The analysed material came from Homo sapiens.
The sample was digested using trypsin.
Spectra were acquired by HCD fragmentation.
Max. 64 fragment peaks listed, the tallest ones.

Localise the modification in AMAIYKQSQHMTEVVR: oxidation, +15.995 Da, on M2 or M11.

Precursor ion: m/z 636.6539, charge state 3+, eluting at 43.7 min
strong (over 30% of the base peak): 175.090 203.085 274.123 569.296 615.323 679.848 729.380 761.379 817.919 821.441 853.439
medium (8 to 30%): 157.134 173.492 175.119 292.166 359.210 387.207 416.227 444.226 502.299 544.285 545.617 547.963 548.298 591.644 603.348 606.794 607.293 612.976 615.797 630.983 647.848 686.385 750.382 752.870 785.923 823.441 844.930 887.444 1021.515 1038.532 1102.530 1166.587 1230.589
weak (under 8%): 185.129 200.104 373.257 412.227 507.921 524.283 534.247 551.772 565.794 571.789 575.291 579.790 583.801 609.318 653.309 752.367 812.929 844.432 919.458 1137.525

The answer is M11, corresponding to AMAIYKQSQHM(ox)TEVVR. Localization to M11 is in line with b2 at 203.085, b3 at 274.123 and y12++ at 761.379; localization to M2 is not.

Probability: 99%
Labelled peaks:
y12++	761.379
y14++	853.439
a2	175.090
b3	274.123
b2	203.085
y14-CH4SO++	821.441
p-CH4SO+++	615.323
y12-CH4SO++	729.380
y13++	817.919
y14+++	569.296
y11++	679.848
y5	603.348
y13-CH4SO++	785.923
y11-CH4SO++	647.848
y15+++	612.976
y6-CH4SO	686.385
y6	750.382
a4	359.210
y9	1102.530
y1	175.119
y10-NH3++	607.293
y7	887.444
y7++	444.226
int. YK	292.166
y13+++	545.617
y10	1230.589
y10++	615.797
int. AI-CO	157.134
y9-CH4SO	1038.532
y7-CH4SO	823.441
y12-NH3++	752.870
b4	387.207
b9	1021.515
p-NH3+++	630.983
y4	502.299
y10-CH4SO	1166.587
y10-H2O++	606.794
y14-NH3++	844.930
y7-CH4SO++	412.227
y3	373.257
b11++	653.309
y12-H2O++	752.367
y14-H2O++	844.432
y9++	551.772
b10++	579.790
y10-CH4SO++	583.801
int. AI	185.129